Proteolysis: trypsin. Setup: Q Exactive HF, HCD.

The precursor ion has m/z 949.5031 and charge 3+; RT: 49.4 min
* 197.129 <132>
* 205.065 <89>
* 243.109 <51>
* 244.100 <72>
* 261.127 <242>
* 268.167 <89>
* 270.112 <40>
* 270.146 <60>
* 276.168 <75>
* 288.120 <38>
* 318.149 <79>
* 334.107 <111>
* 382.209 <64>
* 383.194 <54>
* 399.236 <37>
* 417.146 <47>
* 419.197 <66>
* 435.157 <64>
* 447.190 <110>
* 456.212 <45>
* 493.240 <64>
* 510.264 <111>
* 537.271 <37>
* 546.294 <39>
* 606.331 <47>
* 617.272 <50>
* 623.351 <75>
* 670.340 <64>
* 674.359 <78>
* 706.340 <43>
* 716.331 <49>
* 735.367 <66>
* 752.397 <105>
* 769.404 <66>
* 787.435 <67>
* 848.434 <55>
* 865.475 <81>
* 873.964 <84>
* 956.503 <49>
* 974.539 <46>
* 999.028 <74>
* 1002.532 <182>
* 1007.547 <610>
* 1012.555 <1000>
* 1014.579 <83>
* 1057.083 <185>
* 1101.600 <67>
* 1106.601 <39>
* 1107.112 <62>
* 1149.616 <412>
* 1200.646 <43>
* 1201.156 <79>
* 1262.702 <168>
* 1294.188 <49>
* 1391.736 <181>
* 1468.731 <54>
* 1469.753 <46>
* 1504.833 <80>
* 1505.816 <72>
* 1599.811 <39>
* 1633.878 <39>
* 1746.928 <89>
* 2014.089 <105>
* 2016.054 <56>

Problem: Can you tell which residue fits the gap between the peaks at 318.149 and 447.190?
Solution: Observed 129.041, residue mass 129.043, matched to glutamate (E).

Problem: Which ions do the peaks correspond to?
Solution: y5 = 546.294; y6 +Q = 674.359; y7 +L = 787.435; y9 +PQ = 1012.555; y10 +H = 1149.616; y11 +L = 1262.702; y12 +E = 1391.736; y13 +I = 1504.833; y15 +NQ = 1746.928; y15^2+ = 873.964; y18 +PAV = 2014.089; y18^2+ = 1007.547; y19^2+ +V = 1057.083; y20^2+ +V = 1106.601; y22^2+ +TS = 1200.646; b2 +LM[Oxidation] = 261.127; b3 +G = 318.149; b4 +E = 447.190; y18-NH3^2+ = 999.028; b2-CH4SO = 197.129; b4-CH4SO = 383.194; b7-CH4SO = 670.340; b7-H2O = 716.331; b16-CH4SO = 1633.878; a4 = 419.197; int(M[Oxidation]G) = 205.065; int(NQ) = 243.109; int(VPA) = 268.167; int(GET) = 288.120; int(M[Oxidation]GE) = 334.107; int(PAVN) = 382.209; int(M[Oxidation]GET) = 435.157; int(PAVNQ) = 510.264; int(PAVNQI) = 623.351; y20^2+ M+1 = 1107.112; y22^2+ M+1 = 1201.156

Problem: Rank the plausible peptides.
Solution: LM[Oxidation]GETSVVPAVNQIELHPQLQQSGVR
Probability correct: 99%
Not ruled out: none

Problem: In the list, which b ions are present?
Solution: b2, b3 and b4.

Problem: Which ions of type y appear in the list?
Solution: y5, y6, y7, y9, y10, y11, y12, y13, y15, y18, y19, y20 and y22.

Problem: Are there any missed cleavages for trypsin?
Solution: The peptide contains none.

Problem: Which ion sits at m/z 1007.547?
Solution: The peak at m/z 1007.547 comes from y18^2+, that is, the last 18 residues (PAVNQIELHPQLQQSGVR), charge 2+.